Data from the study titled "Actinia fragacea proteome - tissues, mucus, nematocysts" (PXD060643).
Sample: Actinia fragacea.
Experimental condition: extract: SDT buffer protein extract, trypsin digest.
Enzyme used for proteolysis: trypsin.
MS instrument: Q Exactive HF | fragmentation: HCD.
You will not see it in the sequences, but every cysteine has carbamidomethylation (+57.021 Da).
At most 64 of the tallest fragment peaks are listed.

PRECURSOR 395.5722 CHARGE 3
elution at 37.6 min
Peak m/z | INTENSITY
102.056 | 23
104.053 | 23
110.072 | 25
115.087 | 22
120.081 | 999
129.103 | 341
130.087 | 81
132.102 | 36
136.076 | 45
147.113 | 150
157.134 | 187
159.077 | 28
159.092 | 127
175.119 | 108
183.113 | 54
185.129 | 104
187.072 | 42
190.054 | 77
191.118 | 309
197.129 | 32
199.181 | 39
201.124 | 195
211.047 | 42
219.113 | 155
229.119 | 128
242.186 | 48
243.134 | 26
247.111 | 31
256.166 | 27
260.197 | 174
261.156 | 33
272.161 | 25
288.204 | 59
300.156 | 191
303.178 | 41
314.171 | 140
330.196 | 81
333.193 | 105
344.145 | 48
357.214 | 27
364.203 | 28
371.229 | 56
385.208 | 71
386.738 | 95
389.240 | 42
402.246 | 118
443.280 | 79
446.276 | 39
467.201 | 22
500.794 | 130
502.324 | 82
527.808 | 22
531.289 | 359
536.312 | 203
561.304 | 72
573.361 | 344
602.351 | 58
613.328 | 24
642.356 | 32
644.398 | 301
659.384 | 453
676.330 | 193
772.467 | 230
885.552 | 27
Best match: IADLLKEVQR
Probability: 0.99
Other candidates: none in contention
Modified residues: none | Elemental formula: C52H93N15O16 | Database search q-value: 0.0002 | Source protein: Major antigen-like (LOC116302485, A0A6P8ILG1) | Order not shown by the fragments: none
Assignments: imm E 102.06, a(2) 157.13, y(1) 175.12, b(2) 185.13, a(3) 272.16, b(3) 300.16, y(2) 303.18, y(5)^2+ 330.20, internal KEV 357.21, internal LKE 371.23, y(6)^2+ 386.74, y(3) 402.25, y(7)^2+ 443.28, y(8)^2+ 500.79, y(4) 531.29, y(9)^2+ 536.31, y(5)-17 642.36, y(5) 659.38, y(6) 772.47, y(7) 885.55